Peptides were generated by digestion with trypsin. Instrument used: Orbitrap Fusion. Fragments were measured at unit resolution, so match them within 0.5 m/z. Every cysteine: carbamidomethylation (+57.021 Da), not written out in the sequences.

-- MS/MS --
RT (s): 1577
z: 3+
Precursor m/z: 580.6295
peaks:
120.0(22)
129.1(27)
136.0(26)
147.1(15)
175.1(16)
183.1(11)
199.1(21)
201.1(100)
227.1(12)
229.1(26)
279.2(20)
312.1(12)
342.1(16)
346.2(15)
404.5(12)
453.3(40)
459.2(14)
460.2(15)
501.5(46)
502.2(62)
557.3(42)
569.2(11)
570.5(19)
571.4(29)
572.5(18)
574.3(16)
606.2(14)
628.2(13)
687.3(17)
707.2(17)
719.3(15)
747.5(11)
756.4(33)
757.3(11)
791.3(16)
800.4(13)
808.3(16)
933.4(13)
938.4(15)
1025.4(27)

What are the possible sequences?
DISYVHSFYAPLTAR - 99%

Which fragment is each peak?
175.1 → y1
460.2 → y4
557.3 → y5
279.2 → y5 2+
628.2 → y6
791.3 → y7
938.4 → y8
1025.4 → y9
756.4 → y13 2+
229.1 → b2
201.1 → a2
687.3 → a6
120.0 → imm(F)
136.0 → imm(Y)

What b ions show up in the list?
b2.

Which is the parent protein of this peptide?
Vacuolar protein sorting-associated protein 33A (car, Q9Y1I2, Drosophila melanogaster), residues 497 to 511.

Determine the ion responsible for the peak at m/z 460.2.
m/z 460.2 is assigned as y4, that is, the last 4 residues (LTAR), charge 1+.

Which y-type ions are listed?
y1, y4, y5, y6, y7, y8, y9 and y13.